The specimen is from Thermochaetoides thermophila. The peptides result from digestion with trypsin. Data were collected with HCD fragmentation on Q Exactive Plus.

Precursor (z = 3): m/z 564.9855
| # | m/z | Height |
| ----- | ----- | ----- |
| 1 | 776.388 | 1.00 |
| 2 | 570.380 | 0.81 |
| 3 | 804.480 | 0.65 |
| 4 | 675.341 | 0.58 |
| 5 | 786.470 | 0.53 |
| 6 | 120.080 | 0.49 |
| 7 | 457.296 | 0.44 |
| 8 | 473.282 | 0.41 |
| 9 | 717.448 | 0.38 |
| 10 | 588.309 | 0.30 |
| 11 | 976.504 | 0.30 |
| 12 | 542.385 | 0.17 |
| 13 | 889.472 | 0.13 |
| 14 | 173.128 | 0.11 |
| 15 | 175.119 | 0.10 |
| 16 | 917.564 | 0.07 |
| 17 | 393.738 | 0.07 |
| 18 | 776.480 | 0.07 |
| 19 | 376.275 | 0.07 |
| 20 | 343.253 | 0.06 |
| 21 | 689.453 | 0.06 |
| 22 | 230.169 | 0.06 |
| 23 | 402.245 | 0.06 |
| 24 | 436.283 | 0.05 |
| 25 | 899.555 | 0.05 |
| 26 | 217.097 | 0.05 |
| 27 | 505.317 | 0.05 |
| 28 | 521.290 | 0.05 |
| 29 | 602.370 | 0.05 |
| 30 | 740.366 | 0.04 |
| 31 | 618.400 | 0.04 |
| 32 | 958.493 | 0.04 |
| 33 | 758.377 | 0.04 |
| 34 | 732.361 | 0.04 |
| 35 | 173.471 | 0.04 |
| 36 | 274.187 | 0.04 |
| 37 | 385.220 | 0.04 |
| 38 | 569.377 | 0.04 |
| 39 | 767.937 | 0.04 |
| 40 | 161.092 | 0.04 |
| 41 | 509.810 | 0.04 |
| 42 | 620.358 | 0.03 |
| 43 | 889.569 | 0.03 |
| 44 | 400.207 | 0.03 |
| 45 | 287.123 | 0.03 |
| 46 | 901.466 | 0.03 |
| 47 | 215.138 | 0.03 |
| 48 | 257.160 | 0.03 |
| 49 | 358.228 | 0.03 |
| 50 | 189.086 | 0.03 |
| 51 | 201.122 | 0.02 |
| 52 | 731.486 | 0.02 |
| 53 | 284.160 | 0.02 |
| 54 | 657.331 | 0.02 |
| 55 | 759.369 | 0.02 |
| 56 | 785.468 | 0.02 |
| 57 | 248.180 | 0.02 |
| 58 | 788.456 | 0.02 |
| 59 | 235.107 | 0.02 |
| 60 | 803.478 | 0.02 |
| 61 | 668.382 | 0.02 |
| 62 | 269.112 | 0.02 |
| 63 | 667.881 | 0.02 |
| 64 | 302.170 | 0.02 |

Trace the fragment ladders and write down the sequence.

With m/z 564.9855 and charge 3+, the precursor has a neutral mass of 1691.935 Da.

y-ion series, C-terminus onward, starting at 19.018 (water plus a proton):
y1 175.119: +156.101 = R
y2 274.187: +99.068 = V
y3 402.245: +128.058 = Q
y4 473.282: +71.037 = A
y5 588.309: +115.027 = D
y6 675.341: +87.032 = S
y7 776.388: +101.047 = T
y8 889.472: +113.084 = L/I
y9 976.504: +87.032 = S
From the last y ion to the intact peptide (MH+): 716.44 = a gap of unknown composition

The b-ion series, read from the N-terminus, with a start of 1.007 (one proton):
b1 343.253: +342.246 = L/I with the terminal +229.16
b2 457.296: +114.043 = N
b3 570.380: +113.084 = L/I
b4 717.448: +147.068 = F
b5 804.480: +87.032 = S
b6 917.564: +113.084 = L/I

Match = [+229.1629]-LNLFSITSDAQVR, mass (calc.) = 1691.941 Da. Note that the steps do not separate L from I.

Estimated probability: 0.99
Annotation: 120.08 [imm(F)] | 161.09 [internal TS-CO] | 173.13 [internal SI-CO] | 175.12 [y1] | 189.09 [internal TS] | 201.12 [internal SI] | 215.14 [internal IT] | 217.10 [internal FS-H2O] | 230.17 [tag ion] | 235.11 [internal FS] | 257.16 [y2-NH3] | 274.19 [y2] | 284.16 [internal SIT-H2O] | 302.17 [internal SIT] | 343.25 [b1] | 385.22 [y3-NH3] | 402.25 [y3] | 457.30 [b2] | 473.28 [y4] | 542.39 [a3] | 570.38 [b3] | 588.31 [y5] | 657.33 [y6-H2O] | 675.34 [y6] | 689.45 [a4] | 717.45 [b4] | 758.38 [y7-H2O] | 776.39 [y7] | 776.48 [a5] | 786.47 [b5-H2O] | 804.48 [b5] | 889.47 [y8] | 889.57 [a6] | 899.56 [b6-H2O] | 917.56 [b6] | 958.49 [y9-H2O] | 976.50 [y9]